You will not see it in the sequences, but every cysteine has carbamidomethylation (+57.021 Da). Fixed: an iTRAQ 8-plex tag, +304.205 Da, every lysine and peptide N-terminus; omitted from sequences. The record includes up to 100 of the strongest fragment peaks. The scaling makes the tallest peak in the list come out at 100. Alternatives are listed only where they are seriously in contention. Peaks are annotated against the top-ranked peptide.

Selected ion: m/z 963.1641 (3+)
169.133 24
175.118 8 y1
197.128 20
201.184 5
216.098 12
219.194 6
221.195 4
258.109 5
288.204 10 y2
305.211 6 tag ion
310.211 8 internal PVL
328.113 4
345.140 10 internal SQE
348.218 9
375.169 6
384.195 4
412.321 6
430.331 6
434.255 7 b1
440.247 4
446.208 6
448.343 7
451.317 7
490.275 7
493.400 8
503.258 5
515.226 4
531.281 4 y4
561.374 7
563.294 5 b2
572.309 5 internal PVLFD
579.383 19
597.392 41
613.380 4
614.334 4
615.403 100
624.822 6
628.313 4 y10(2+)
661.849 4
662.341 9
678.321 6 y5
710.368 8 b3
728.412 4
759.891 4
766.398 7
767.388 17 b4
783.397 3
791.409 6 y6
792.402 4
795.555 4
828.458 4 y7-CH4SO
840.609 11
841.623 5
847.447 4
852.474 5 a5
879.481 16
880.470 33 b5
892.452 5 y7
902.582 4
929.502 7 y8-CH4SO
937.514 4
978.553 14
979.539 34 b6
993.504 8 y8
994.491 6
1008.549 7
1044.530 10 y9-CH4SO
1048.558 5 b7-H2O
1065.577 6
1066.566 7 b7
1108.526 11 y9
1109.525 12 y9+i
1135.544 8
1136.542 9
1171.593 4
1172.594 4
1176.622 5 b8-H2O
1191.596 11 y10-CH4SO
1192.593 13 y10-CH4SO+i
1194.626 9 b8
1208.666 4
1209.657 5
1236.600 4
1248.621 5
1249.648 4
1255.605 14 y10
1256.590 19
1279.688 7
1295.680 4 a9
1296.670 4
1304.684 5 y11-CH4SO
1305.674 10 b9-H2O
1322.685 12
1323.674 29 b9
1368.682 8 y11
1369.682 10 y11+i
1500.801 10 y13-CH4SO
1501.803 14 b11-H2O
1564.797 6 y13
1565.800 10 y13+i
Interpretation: EQ(+0.98)FGLVSQEPVLFDTTIM(+15.99)ENIR
Estimated confidence: firm
Modifications: deamidation on Q2 and oxidation on M18
Calculated mass: 2886.4628 Da
Precursor error: +2.7 ppm
Explained intensity: 42%
Bonds covered: 19 of 21
Organism: Phaeodactylum tricornutum
Order taken from the database: P10-V11, E19-N20

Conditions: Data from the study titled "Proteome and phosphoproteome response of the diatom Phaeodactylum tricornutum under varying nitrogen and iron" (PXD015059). The analysed material came from Phaeodactylum tricornutum. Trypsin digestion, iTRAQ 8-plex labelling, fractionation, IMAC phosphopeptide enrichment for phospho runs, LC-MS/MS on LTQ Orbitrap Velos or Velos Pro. Conditions of this sample: material: cells. Proteolytic enzyme: trypsin. Which instrument? LTQ Orbitrap Velos.